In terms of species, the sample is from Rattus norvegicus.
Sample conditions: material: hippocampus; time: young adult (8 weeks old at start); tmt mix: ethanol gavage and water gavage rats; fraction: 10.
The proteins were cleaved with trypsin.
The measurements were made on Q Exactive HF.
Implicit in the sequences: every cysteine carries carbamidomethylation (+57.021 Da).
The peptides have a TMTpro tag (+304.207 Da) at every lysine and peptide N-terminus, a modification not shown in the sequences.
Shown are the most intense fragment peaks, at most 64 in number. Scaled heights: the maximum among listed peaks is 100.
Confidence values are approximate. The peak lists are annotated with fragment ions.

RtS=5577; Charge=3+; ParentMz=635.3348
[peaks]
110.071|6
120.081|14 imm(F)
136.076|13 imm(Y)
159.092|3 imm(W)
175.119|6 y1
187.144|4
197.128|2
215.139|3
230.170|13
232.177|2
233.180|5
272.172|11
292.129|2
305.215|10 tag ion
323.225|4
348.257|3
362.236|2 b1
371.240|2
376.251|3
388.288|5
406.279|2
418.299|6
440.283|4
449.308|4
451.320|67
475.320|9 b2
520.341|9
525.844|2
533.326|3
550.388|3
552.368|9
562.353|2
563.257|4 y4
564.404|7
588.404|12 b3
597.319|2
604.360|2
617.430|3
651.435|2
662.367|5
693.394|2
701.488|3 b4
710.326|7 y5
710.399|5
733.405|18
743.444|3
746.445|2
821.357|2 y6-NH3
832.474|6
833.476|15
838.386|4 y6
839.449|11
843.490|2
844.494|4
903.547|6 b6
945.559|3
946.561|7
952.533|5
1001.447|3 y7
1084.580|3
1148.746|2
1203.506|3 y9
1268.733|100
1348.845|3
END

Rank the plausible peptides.
GLLLSDYQFSWDR
Reliability: 0.99